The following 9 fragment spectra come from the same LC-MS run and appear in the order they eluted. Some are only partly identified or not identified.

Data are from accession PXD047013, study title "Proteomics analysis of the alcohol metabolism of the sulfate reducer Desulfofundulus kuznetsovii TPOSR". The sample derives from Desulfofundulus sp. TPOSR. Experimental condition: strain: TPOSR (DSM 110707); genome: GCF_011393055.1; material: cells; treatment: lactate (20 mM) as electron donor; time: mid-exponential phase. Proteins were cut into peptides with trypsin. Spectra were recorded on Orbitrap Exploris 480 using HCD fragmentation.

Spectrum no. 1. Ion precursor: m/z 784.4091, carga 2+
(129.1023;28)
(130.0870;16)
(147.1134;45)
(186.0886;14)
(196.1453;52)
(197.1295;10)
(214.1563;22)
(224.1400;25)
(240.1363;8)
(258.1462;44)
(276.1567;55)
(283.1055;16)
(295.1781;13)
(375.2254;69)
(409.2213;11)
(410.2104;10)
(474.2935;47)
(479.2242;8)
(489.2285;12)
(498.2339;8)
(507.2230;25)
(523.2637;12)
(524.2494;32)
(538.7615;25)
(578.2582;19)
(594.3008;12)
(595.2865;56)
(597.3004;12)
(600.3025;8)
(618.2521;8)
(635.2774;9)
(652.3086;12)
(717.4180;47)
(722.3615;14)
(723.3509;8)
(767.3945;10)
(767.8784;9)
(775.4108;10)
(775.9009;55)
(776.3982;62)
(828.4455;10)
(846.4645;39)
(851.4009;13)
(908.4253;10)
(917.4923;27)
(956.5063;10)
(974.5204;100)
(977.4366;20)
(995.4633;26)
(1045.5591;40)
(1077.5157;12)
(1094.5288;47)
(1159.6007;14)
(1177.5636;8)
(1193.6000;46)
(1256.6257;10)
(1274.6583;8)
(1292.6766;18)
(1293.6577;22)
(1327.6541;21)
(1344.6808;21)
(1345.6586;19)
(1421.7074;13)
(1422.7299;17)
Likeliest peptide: no confident match

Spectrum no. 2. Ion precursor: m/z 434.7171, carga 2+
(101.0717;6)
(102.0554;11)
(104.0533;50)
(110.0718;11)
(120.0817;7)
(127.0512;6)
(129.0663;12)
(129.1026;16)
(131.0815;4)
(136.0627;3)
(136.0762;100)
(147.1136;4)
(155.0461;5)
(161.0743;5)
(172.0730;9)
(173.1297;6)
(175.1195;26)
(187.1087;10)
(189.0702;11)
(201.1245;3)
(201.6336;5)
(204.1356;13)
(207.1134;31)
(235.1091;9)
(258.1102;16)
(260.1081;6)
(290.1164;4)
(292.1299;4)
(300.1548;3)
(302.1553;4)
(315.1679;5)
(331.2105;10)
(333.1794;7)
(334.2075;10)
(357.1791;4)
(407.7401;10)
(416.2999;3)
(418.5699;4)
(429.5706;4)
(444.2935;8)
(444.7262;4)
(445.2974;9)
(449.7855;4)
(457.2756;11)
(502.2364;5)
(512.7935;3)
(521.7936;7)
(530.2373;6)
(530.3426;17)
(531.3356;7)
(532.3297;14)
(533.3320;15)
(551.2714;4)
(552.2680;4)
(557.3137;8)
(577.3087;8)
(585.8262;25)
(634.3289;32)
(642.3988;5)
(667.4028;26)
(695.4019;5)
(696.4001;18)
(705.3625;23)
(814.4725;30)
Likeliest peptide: YAGMLEGK (prob. 99%)
Molecular formula: C38H61N9O12S | Theoretical neutral mass: 867.4160 Da | Error: +4.1 ppm | Share of listed intensity explained: 44% | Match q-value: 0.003
Peaks accounted for:
mz,ion
136.0762,imm Y
104.0533,imm M
634.3289,y6+
207.1134,a2+
705.3625,y7+
129.1026,y1-H2O+
204.1356,y2+
102.0554,imm E
187.1087,y2-NH3+
235.1091,b2+
577.3087,y5+
333.1794,y3+
260.1081,int(AGM)
315.1679,y3-H2O+
147.1136,y1+
302.1553,int(GML)
292.1299,b3+
300.1548,int(LEG)

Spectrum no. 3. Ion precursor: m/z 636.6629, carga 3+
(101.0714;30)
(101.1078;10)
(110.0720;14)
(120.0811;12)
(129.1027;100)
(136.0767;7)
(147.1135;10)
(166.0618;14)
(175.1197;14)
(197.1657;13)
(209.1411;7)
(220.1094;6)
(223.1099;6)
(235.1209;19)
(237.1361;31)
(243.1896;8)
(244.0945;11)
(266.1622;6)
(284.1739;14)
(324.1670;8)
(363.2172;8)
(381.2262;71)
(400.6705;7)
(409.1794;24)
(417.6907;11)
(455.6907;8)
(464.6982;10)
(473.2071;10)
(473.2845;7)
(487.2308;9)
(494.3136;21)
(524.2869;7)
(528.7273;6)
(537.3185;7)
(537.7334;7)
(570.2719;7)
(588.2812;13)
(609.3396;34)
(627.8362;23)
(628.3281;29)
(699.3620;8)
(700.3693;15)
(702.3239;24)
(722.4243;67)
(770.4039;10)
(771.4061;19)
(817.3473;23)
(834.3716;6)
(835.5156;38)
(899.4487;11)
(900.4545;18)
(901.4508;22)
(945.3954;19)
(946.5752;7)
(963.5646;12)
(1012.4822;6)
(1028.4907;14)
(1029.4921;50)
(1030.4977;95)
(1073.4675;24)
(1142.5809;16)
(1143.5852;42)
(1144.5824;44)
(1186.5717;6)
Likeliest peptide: VHSYTNDQQILDLPHK (prob. 99%)
Molecular formula: C84H130N24O27 | Theoretical neutral mass: 1906.9537 Da | Error: +6.9 ppm | Share of listed intensity explained: 55% | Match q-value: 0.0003
Peaks accounted for:
mz,ion
129.1027,y1-H2O+
381.2262,y3+
722.4243,y6+
835.5156,y7+
609.3396,y5+
237.1361,b2+
101.0714,imm Q
702.3239,b6+
1073.4675,b9+
409.1794,b7++
817.3473,b7+
494.3136,y4+
235.1209,int(PH)
110.0720,imm H
284.1739,y2+
588.2812,b5+
963.5646,y8+
244.0945,int(DQ)
147.1135,y1+
473.2071,b8++
464.6982,b8-NH3++
101.1078,imm K
487.2308,b4+
324.1670,b3+
363.2172,y3-H2O+
570.2719,b5-H2O+
400.6705,b7-NH3++
473.2845,y8-H2O++
209.1411,a2+
537.3185,y9-H2O++
136.0767,imm Y
1186.5717,b10+
266.1622,y2-H2O+
528.7273,b9-NH3++

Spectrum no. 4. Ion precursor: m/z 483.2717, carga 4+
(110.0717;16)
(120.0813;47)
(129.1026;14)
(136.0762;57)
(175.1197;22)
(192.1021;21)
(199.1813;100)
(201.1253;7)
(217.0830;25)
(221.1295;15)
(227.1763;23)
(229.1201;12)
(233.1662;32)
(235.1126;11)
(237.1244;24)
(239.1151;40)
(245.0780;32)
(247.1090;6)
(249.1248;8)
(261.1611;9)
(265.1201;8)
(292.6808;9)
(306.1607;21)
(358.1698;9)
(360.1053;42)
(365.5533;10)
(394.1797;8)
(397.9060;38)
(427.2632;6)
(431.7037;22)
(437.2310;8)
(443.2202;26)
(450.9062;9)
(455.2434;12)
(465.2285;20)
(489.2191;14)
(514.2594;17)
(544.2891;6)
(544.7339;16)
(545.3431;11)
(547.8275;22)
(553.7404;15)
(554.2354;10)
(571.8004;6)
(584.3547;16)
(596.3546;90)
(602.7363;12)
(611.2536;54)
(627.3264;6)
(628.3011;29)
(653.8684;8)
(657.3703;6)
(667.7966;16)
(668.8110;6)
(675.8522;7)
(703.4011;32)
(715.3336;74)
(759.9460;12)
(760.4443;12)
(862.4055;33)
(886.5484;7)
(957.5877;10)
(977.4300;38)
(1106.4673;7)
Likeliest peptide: YTFIVDPHANKVEIK[Formyl]K (prob. 75%); alternatively YTFIVDPHANKVEIKK[Formyl] (prob. 5%); alternatively YTFIVDPHANK[Formyl]VEIKK (prob. 5%); alternatively something unlisted (prob. 15%)
From protein: Large ribosomal subunit protein uL23 (rplW, A0A1M6G810)
Peaks accounted for for the leading candidate:
mz,ion
596.3546,y10++
136.0762,imm Y
120.0813,imm F
397.9060,y10+++
703.4011,y12++
237.1244,a2+
547.8275,y9++
306.1607,int(PHA)
110.0717,imm H
129.1026,y1-H2O+
760.4443,y13++ 13C
759.9460,y13++
365.5533,y9+++
957.5877,y8+
265.1201,b2+
653.8684,y11++
394.1797,b3-H2O+
886.5484,y7+
247.1090,b2-H2O+

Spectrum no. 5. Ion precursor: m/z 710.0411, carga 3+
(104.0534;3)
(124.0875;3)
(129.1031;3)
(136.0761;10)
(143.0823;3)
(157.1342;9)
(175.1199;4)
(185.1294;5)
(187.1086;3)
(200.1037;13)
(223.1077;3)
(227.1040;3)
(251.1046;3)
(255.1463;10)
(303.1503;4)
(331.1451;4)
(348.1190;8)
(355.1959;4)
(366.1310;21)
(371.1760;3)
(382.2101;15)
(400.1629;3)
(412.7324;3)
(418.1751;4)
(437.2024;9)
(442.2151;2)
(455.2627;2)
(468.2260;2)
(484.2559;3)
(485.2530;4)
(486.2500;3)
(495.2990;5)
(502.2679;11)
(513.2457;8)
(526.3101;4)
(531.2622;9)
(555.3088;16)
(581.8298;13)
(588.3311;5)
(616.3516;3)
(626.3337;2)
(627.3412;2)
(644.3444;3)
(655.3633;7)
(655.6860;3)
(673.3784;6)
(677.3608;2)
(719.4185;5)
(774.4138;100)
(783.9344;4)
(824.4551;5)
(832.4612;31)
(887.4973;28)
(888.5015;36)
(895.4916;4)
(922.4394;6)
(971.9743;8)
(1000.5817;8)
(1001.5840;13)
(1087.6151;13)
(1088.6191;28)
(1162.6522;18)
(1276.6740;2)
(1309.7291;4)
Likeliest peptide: unknown

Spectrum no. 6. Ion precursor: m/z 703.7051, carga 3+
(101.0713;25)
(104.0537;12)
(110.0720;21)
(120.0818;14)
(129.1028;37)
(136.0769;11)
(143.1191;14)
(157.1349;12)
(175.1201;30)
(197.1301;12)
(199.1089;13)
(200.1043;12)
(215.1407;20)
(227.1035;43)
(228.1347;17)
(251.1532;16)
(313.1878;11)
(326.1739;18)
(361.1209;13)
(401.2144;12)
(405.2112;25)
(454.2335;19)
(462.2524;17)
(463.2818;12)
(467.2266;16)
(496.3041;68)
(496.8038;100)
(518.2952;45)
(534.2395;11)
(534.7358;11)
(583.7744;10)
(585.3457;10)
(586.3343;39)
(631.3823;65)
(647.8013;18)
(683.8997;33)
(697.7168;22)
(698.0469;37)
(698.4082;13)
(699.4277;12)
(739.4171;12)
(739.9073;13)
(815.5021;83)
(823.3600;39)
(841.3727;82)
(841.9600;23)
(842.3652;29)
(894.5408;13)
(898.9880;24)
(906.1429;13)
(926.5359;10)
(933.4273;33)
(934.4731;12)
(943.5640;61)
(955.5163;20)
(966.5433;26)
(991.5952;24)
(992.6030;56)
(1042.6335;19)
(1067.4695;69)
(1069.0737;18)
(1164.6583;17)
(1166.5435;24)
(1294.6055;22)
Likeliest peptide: unassigned

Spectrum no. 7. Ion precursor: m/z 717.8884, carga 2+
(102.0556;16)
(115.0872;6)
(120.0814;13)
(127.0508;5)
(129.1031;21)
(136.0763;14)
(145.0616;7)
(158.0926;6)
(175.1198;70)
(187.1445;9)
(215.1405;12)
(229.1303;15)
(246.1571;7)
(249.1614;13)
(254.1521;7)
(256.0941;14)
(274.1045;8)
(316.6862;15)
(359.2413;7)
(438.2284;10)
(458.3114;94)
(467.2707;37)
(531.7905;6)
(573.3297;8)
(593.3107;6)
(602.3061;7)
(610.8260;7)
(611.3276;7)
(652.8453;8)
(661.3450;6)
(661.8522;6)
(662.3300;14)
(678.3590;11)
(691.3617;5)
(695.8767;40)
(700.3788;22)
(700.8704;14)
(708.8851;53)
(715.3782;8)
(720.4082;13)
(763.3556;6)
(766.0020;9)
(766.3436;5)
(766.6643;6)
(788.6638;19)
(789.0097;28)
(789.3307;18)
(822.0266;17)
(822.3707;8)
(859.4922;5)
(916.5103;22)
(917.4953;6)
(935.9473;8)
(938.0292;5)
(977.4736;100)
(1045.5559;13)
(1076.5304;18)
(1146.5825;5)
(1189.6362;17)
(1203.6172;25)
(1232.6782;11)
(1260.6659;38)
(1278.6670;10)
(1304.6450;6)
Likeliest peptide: LTGTEGRFDVLAR (prob. 90%)
Molecular formula: C62H103N19O20 | Theoretical neutral mass: 1433.7627 Da | Error: -0.3 ppm | Share of listed intensity explained: 58% | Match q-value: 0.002 | From protein: Small ribosomal subunit protein uS9 (rpsI, A0A1M6GB14)
Peaks accounted for:
mz,ion
977.4736,b9+
458.3114,y4+
175.1198,y1+
708.8851,precursor-H2O++
1260.6659,b12+
467.2707,y8++
1203.6172,y11-NH3+
916.5103,y8-NH3+
1189.6362,b11+
102.0556,imm E
229.1303,y2-NH3+
1045.5559,y9-NH3+
120.0814,imm F
720.4082,y6+
215.1405,b2+
187.1445,a2+
715.3782,b7+
611.3276,y11++ 13C
610.8260,y11++
359.2413,y3+
254.1521,b3-H2O+
246.1571,y2+
531.7905,y9++
158.0926,y1-NH3+
661.8522,y12++ 13C
661.3450,y12++

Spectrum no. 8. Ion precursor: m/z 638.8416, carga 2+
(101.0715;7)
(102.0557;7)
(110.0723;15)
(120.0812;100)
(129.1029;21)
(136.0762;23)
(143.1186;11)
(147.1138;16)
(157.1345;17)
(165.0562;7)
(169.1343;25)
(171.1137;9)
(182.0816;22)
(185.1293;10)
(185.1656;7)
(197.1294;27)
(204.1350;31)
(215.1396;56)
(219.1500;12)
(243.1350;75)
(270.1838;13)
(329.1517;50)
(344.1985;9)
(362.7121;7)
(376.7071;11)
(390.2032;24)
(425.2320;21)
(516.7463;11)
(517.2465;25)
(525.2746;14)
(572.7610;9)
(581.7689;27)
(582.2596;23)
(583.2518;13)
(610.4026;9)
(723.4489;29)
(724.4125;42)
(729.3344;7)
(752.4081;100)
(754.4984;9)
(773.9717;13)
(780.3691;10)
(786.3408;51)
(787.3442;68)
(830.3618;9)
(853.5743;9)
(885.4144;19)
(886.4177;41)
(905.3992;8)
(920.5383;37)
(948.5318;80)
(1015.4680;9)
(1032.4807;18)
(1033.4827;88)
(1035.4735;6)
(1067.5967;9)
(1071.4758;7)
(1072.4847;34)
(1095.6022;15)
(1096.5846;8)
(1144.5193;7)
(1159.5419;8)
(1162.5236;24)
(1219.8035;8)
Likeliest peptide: RPAAENIPVFY (prob. 95%)
Molecular formula: C60H89N15O16 | Theoretical neutral mass: 1275.6612 Da | Error: +5.9 ppm | Share of listed intensity explained: 35% | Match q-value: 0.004 | From protein: Heterodisulfide reductase subunit B (GFC01_04330, A0A6N7IPH3)
Peaks accounted for:
mz,ion
752.4081,b7+
120.0812,imm F
948.5318,b9+
329.1517,y2+
724.4125,a7+
920.5383,a9+
136.0762,imm Y
182.0816,y1+
425.2320,b8++
1095.6022,b10+
525.2746,b5+
376.7071,b7++
344.1985,int(PVF)
1067.5967,a10+
102.0557,imm E

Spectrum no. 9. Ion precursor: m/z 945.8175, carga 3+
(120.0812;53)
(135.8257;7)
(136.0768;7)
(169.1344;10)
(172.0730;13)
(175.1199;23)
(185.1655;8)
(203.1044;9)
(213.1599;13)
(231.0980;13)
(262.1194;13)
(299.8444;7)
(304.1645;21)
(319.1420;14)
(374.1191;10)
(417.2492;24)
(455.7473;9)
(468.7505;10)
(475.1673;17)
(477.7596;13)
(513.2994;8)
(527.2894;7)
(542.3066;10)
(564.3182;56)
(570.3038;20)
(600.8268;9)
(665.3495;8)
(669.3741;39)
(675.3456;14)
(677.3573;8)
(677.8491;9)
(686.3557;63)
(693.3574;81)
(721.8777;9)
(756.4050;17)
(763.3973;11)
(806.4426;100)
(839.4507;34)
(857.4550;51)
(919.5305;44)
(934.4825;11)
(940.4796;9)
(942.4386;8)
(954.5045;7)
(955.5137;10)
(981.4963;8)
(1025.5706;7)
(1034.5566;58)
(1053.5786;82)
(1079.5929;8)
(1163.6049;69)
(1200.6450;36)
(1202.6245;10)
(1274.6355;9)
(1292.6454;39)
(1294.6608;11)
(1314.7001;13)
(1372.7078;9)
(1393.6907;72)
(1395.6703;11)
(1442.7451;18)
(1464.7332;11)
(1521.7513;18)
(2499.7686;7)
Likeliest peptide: none found